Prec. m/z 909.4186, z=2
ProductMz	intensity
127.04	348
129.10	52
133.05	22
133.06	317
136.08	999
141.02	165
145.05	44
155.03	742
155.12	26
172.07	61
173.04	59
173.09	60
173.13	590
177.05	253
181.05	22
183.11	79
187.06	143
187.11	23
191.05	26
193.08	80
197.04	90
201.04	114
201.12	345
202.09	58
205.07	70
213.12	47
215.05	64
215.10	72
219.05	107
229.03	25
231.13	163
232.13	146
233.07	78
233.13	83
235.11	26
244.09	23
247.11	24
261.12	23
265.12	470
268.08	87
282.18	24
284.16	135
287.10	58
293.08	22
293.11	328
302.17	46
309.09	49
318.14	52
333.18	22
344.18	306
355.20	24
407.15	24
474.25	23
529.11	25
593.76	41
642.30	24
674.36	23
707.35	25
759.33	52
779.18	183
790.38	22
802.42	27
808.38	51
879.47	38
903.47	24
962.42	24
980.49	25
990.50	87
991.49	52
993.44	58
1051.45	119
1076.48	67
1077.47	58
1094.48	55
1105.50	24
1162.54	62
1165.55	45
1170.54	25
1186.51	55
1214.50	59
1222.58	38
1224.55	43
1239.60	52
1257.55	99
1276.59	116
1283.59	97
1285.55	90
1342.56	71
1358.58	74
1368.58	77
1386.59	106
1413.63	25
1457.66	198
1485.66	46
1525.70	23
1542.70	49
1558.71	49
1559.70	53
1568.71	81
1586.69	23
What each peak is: 133.06 y1 +N | 232.13 y2 +V | 333.18 y3 +T | 1525.70 y14 | 293.11 b2 +YE | 407.15 b3 +N | 1051.45 b9 | 1214.50 b10 +Y | 1285.55 b11 +A | 1386.59 b12 +T | 1485.66 b13 +V | 1586.69 b14 +T | 215.10 y2-NH3 | 1368.58 b12-H2O | 1568.71 b14-H2O | 265.12 a2 | 1186.51 a10 | 1257.55 a11 | 1457.66 a13 | 1558.71 a14 | 284.16 internal TVT-H2O | 287.10 internal NGD | 302.17 internal TVT | 136.08 imm(Y) | 1559.70 a14 isotope
Proposed peptide: YENGDSTQRYATVTVN
Est. probability: 99%
Modifications: none; Formula: C76H116N22O30; Intensity explained: 37%; Measured neutral mass: 1816.823 Da; Cleavage: one end was not made by the enzyme; Order not shown by the fragments: Y1-E2, G4-R9

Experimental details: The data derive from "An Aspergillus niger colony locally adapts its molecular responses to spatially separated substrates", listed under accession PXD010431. This one is from Aspergillus niger. The study asks whether a single Aspergillus niger colony adapts its molecular responses locally when different parts of it grow on spatially separated carbon substrates (glucose, wheat bran, sugar beet pulp). Colony sections were profiled by transcriptomics, proteomics and metabolomics; this dataset holds a proteomics run. The sample: extract: tryptic peptides. Digestion of the proteins employed trypsin. Spectrometer: Q Exactive.